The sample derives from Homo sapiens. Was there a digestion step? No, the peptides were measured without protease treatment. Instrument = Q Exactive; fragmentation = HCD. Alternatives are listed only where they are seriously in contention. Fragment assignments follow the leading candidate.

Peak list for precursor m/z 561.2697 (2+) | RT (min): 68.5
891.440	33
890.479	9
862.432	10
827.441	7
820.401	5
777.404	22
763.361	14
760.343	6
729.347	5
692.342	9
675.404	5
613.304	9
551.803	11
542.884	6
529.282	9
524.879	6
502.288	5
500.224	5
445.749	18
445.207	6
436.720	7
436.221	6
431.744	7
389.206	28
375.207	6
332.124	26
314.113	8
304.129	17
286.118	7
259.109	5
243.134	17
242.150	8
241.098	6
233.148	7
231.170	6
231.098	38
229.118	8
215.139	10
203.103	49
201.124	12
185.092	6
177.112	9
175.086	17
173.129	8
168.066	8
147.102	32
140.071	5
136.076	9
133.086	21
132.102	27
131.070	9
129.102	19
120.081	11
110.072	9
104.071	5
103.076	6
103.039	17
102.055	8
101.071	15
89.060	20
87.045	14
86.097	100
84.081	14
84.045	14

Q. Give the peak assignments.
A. {"y1 +L": 132.102, "y4 +HLM[Oxidation]": 529.282, "y5 +Y": 692.342, "y6 +Q": 820.401, "y7 +A": 891.440, "b2 +TE": 231.098, "y2-CH4SO": 215.139, "y7-CH4SO": 827.441, "a2": 203.103, "internal-AQYH": 500.224, "imm(E-H2O)": 84.045, "imm(L/I)": 86.097, "imm(Q)": 101.071, "imm(E)": 102.055, "imm(H)": 110.072, "imm(Y)": 136.076}

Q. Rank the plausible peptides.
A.
* TEAQYHLM[Oxidation]L, confident, 99%

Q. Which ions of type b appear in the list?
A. b2.

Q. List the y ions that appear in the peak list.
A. y1, y4, y5, y6 and y7.

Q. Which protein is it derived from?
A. Eukaryotic translation initiation factor 2-alpha kinase 1 (EIF2AK1, Q9BQI3), residues 372 to 380.

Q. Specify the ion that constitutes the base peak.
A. m/z: 86.097 | Ion: imm(L/I) | Description: the immonium ion of leucine or isoleucine